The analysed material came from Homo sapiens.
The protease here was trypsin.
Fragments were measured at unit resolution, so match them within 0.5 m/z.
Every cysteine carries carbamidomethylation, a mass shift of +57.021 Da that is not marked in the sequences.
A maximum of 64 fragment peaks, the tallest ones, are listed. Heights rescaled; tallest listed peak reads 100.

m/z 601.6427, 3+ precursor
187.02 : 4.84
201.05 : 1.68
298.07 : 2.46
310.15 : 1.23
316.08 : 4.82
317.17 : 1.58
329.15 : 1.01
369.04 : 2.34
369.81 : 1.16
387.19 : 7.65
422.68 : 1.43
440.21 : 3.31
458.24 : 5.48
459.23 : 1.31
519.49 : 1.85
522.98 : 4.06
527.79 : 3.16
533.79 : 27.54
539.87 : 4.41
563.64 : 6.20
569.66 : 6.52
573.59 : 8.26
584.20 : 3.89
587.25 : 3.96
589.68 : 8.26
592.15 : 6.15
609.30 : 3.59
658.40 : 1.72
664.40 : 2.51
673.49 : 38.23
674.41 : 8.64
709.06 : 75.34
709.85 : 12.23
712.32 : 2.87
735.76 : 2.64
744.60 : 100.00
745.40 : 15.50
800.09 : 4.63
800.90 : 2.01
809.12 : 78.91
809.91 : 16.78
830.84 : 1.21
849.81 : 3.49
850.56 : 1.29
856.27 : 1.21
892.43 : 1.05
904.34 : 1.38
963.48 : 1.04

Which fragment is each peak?
187.02: b2, 298.07: b3-H2O, 316.08: b3, 440.21: b5-H2O, 522.98: y10(2+), 533.79: y16-H2O(3+), 573.59: y11(2+), 587.25: b6, 664.40: y13-H2O(2+), 673.49: y13(2+), 709.06: y14(2+), 744.60: y15(2+), 800.09: y16-H2O(2+), 809.12: y16(2+)

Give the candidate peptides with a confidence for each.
{"DAEAAEATAEGALKAEKK": "almost certain"}

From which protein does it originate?
Nuclear receptor corepressor 2 (NCOR2, Q9Y618), residues 879 to 896.

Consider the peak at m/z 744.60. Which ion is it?
The m/z 744.60 peak is y15(2+), meaning the last 15 residues (AAEATAEGALKAEKK), charge 2+.

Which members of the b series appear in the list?
b2, b3 and b6.